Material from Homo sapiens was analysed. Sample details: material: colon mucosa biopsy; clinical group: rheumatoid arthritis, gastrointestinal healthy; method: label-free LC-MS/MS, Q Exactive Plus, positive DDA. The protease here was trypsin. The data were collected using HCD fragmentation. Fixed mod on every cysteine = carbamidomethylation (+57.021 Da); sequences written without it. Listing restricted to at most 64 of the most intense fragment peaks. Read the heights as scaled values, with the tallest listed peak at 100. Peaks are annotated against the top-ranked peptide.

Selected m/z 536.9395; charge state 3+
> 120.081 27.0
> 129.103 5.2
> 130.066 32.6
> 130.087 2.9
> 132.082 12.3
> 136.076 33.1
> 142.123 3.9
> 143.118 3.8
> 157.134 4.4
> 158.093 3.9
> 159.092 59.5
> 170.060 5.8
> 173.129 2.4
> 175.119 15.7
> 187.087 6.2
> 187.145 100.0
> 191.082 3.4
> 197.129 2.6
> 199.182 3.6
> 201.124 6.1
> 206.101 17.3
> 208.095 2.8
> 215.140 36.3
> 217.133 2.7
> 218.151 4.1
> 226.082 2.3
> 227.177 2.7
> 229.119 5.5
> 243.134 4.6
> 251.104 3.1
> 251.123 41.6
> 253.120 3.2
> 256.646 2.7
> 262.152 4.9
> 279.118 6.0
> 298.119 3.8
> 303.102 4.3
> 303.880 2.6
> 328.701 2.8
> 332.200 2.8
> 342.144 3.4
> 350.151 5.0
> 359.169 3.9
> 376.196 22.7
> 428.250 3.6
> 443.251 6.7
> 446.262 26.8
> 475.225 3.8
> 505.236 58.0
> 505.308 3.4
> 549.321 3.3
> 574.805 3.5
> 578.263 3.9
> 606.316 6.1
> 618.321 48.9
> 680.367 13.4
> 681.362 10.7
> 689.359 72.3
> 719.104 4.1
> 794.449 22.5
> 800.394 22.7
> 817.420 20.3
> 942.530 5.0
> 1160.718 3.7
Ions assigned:
ion	m/z
y1+ +R	175.12
y2+ +S	262.15
y3+ +N	376.20
y4+ +E	505.24
y4++	253.12
y5+ +L	618.32
y6+ +A	689.36
y7+ +Q	817.42
b2+ +TL	215.14
b4+ +LD	443.25
b5+ +Y	606.32
y1-NH3+	158.09
y3-NH3+	359.17
y7-NH3+	800.39
b2-H2O+	197.13
a2+	187.15
internal-LL-CO	199.18
internal-LD-CO	201.12
internal-LL	227.18
internal-LD	229.12
internal-LE	243.13
internal-YW	350.15
internal-LDYW	578.26
Y immonium	136.08
W immonium	159.09
Likeliest peptide: TLLDYWQALENSR
Assignment confidence: almost certain
PTMs: none; Molecular formula: C72H109N19O23; Precursor mass error: +1.4 ppm; Explained intensity: 64%; Backbone bonds with an ion: 10 of 12; Source protein: Beta-1,3-galactosyltransferase 5 (B3GALT5, Q9Y2C3); Position in protein: 291-303; Observed mass: 1607.797 Da